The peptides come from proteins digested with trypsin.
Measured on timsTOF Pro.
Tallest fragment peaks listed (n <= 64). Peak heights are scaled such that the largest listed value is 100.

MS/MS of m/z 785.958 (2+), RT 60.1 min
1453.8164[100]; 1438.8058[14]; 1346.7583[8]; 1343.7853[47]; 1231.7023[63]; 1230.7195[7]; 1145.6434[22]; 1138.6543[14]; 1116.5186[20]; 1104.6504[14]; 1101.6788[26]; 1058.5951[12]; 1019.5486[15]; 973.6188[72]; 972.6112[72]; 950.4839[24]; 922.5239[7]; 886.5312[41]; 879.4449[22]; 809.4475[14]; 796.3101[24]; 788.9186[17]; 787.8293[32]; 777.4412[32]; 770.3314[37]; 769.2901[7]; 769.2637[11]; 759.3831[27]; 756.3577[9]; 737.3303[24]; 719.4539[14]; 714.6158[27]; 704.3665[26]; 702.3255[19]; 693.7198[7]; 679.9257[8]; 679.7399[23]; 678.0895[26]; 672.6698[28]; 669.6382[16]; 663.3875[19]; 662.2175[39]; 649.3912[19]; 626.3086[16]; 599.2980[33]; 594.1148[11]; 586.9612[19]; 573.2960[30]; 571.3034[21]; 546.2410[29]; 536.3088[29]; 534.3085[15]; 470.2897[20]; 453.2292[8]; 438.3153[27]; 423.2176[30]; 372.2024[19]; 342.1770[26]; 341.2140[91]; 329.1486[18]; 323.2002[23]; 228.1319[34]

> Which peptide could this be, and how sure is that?
VQLEEPLILLFEK [99%]

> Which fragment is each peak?
228.1319 is b(2); 341.2140 is b(3); 423.2176 is y(3); 453.2292 is b(4)-NH3; 536.3088 is y(4); 599.2980 is b(5); 649.3912 is y(5); 663.3875 is y(11)-H2O^2+; 777.4412 is precursor-NH3^2+; 809.4475 is b(7); 922.5239 is b(8); 972.6112 is y(8); 973.6188 is y(8) isotope; 1230.7195 is y(10); 1343.7853 is y(11); 1453.8164 is y(12)-H2O

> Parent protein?
Chaperonin GroEL (groEL, B8H163), residues 213 to 225.

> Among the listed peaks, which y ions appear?
y3, y4, y5, y8, y10 and y11.

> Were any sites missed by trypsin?
No, none.